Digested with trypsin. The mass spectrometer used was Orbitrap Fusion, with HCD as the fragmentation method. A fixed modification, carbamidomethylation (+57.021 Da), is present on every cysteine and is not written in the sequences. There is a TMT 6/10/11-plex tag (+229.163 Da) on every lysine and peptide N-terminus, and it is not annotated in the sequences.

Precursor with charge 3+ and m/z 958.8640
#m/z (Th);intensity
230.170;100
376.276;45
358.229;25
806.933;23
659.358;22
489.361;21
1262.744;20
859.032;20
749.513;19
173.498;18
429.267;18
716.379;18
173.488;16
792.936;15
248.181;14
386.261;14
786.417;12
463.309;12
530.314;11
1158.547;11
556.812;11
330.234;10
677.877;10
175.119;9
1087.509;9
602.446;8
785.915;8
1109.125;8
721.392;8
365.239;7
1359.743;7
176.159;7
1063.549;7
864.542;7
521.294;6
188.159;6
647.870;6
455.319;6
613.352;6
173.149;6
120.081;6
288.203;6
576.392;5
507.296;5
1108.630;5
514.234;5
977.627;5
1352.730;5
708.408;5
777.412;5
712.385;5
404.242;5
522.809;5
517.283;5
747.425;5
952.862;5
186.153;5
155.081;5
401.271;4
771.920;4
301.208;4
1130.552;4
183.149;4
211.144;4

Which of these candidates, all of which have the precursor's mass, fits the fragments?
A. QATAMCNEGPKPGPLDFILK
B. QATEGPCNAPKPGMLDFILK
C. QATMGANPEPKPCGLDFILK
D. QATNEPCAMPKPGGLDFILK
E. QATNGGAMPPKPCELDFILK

The answer is QATEGPCNAPKPGMLDFILK, option B.

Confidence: 99%
Fragment matches:
376.276,y1
489.361,y2
602.446,y3
749.513,y4
864.542,y5
977.627,y6
1262.744,y9
859.032,y11++
1108.630,y16++
358.229,b1
429.267,b2
530.314,b3
659.358,b4
716.379,b5
1087.509,b8
1158.547,b9
806.933,b11++
1063.549,b16++
330.234,a1
401.271,a2
1130.552,a9
952.862,p-H2O+++
155.081,internal GP
455.319,internal PK
514.234,internal PGMLD
120.081,immonium F
230.170,whole tag
1109.125,y16++ isotope